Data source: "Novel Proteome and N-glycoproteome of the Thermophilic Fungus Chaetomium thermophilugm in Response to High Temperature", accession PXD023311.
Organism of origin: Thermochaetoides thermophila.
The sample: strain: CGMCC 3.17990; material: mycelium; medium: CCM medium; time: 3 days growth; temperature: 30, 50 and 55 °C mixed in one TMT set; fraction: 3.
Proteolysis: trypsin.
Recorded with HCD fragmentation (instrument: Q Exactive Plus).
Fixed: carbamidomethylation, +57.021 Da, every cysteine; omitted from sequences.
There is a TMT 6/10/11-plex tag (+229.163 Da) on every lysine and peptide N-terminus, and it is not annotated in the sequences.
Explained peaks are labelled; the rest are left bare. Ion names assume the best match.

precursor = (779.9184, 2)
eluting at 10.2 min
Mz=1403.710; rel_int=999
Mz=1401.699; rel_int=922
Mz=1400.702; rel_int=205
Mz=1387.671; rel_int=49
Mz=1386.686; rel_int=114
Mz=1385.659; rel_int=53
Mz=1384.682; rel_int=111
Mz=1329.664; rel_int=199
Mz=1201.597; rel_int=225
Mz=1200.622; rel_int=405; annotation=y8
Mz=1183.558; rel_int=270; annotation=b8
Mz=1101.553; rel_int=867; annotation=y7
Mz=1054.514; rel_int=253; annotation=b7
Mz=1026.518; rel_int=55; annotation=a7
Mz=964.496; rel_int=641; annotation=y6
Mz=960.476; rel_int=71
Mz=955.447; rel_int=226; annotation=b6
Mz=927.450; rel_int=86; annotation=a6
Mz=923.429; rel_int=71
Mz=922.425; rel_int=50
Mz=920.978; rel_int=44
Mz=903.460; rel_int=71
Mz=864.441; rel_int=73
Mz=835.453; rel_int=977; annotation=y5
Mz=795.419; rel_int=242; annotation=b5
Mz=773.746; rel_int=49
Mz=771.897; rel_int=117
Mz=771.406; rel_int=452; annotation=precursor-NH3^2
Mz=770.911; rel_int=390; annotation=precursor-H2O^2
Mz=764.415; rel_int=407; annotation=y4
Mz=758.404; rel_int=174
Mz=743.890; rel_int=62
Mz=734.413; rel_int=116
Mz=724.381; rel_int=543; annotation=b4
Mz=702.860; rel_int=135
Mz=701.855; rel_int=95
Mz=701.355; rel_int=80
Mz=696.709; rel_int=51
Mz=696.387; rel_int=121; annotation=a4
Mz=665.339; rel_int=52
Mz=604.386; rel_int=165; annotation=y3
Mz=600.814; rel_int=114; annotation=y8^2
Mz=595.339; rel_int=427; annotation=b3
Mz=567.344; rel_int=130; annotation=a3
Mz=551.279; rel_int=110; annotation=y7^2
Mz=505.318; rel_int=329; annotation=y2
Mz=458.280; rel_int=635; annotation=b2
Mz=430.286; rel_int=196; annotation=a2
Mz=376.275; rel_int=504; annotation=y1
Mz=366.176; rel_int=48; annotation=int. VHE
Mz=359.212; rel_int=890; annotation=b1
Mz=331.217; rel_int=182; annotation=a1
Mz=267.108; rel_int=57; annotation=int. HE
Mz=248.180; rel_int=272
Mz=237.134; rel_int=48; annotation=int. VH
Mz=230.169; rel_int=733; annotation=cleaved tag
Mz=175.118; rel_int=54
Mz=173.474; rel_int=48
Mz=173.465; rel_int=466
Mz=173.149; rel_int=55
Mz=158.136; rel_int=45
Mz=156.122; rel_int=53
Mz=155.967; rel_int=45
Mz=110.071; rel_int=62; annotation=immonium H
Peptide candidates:
1. EVHEACVEK (99%)
PTMs: only the fixed ones; Formula: C61[13C]8H113N15[15N]2O21S; Precursor mass error: -0.3 ppm; Intensity explained: 67%; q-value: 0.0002; Protein's organism: Chaetomium thermophilum; Precursor neutral mass: 1557.822 Da; Order taken from the database: none